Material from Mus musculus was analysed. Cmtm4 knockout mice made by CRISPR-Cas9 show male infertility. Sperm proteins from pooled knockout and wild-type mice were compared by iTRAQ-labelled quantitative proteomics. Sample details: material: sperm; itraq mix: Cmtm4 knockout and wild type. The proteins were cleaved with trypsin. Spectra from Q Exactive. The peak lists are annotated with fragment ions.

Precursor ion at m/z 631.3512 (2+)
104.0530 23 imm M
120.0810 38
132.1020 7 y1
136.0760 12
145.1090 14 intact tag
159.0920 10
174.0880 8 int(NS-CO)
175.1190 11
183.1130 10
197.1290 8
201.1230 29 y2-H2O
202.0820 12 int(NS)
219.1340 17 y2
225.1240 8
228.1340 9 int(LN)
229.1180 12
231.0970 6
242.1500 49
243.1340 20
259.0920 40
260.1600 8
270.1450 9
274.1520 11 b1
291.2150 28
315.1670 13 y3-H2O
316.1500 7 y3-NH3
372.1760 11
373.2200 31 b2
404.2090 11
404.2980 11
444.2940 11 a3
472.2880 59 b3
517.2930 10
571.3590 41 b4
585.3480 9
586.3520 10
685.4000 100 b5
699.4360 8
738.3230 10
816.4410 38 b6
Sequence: (+144.10)-EVVVNMLNSL
Conf.: 0.99
Molecular formula: C52[13C]3H96N13[15N]O17S
Mass error: +0.7 ppm
Protein: Sperm microtubule inner protein 6 (SPMIP6, Q2MH31)
Position in protein: 158-167
Organism: Mus musculus
Measured neutral mass: 1260.688 Da
Termini: one end was not made by the enzyme
Residues whose order the peaks leave open: L7-N8